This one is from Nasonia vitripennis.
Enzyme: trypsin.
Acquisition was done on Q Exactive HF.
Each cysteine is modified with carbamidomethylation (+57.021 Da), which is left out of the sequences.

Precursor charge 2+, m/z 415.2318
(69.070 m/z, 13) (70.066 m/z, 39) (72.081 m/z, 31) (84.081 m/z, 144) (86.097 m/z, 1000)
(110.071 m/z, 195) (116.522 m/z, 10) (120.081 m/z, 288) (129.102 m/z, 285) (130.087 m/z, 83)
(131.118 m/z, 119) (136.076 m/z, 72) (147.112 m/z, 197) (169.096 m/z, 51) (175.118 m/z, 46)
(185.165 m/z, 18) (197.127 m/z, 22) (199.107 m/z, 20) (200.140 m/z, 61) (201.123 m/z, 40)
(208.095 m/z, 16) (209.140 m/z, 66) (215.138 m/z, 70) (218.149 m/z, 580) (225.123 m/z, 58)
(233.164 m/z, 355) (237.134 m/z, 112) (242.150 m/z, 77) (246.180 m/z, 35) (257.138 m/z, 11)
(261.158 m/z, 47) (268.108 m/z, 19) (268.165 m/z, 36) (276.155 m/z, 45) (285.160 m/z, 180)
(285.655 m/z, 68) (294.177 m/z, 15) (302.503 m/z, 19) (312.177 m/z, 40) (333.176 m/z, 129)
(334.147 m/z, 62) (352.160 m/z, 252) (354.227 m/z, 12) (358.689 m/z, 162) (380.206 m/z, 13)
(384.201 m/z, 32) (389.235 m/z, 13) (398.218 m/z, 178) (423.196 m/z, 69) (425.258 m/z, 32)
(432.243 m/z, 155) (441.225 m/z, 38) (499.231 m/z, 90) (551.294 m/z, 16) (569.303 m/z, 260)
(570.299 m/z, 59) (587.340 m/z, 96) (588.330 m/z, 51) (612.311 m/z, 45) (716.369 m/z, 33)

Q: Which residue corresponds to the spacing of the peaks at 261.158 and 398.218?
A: Spacing 137.060 -> histidine (H), residue mass 137.059.

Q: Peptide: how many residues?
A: 7 amino acid residues.

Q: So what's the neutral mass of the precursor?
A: From (m/z − 1.00728) × 2 we get 828.449 Da.

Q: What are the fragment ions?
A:
147.112 → y1 +K
218.149 → y2 +A
333.176 → y3 +D
432.243 → y4 +V
569.303 → y5 +H
716.369 → y6 +F
358.689 → y6^2+
261.158 → b2 +IF
398.218 → b3 +H
612.311 → b5 +VD
129.102 → y1-18
130.087 → y1-17
200.140 → y2-18
201.123 → y2-17
551.294 → y5-18
380.206 → b3-18
233.164 → a2
209.140 → internal HV-28
237.134 → internal HV
352.160 → internal HVD
384.201 → internal FHV
423.196 → internal HVDA
499.231 → internal FHVD
72.081 → immonium V
84.081 → immonium K-17
86.097 → immonium L/I
110.071 → immonium H
120.081 → immonium F

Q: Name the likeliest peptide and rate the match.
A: IFHVDAK
Conf.: 99%

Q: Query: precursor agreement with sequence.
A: The calculated m/z comes out at 415.2320, for an error of -0.4 ppm.